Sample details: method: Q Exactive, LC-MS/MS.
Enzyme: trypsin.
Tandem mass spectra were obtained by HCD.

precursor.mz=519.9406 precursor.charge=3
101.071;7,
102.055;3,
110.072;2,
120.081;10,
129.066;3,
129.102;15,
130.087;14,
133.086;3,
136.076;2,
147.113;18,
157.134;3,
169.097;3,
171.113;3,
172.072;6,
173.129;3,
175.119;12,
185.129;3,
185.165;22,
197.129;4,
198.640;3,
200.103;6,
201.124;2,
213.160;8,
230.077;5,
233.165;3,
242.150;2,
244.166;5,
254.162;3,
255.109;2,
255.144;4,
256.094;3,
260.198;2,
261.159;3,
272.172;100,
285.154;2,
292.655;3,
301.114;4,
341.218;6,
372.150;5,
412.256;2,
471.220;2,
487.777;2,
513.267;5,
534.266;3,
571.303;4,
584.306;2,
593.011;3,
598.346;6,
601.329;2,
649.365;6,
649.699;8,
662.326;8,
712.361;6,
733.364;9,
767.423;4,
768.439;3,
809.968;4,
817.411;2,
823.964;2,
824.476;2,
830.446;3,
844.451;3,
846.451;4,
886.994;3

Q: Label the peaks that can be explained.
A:
175.119 y1 +R
272.172 y2 +P
534.266 y4 +FD
662.326 y5 +Q
733.364 y6 +A
846.451 y7 +L
213.160 b2 +IV
513.267 b6
584.306 b7 +A
712.361 b8 +Q
254.162 y2-18
255.144 y2-17
185.165 a2
157.134 int. LA-28
185.129 int. LA
200.103 int. AQ
230.077 int. GGN[Deamidated]
242.150 int. QL
301.114 int. GGN[Deamidated]A
101.071 immonium Q
120.081 immonium F

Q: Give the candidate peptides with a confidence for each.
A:
1) IVGGN[Deamidated]AAQLAQFDPR, probability 0.99

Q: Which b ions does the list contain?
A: b2, b6, b7 and b8.

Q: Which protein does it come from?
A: Glycerol-3-phosphate dehydrogenase [NAD(+)], cytoplasmic (GPD1, P21695), residues 21 to 35.

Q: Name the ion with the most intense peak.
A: The ion observed at m/z 272.172 is y2. It represents the last 2 residues (PR), charge 1+.

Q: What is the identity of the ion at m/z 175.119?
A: mz=175.119; ion=y1; description=the last residue (R), charge 1+